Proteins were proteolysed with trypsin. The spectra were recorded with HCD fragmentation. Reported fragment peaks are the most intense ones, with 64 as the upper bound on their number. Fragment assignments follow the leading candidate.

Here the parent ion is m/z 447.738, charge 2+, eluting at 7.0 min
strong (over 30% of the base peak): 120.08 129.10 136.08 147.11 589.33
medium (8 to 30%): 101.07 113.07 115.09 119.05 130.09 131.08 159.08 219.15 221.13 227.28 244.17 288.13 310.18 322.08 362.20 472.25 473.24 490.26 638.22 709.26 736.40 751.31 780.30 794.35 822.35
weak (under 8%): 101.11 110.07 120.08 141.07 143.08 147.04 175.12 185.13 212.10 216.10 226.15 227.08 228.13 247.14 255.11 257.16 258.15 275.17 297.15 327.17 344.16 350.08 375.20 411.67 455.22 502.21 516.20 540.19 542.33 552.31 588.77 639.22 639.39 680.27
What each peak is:
mz,ion
147.11,y1 +K
275.17,y2 +Q
362.20,y3 +S
490.26,y4 +Q
589.33,y5 +V
736.40,y6 +F
159.08,b2 +GT
129.10,y1-18
130.09,y1-17
257.16,y2-18
258.15,y2-17
472.25,y4-18
473.24,y4-17
141.07,b2-18
288.13,b3-18
131.08,a2
216.10,internal QS
219.15,internal FV-28
228.13,internal VQ
247.14,internal FV
344.16,internal QSQ
375.20,internal FVQ
101.07,Q immonium
101.11,K immonium
120.08,F immonium
Possible sequences:
1) GTFVQSQK (confidence 99%)
PTMs: none; Chemical formula: C39H63N11O13; Calculated mass: 893.4607 Da; Intensity explained: 59%; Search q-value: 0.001; Measured neutral mass: 893.461 Da; Order not fixed by the main ion series: G1-T2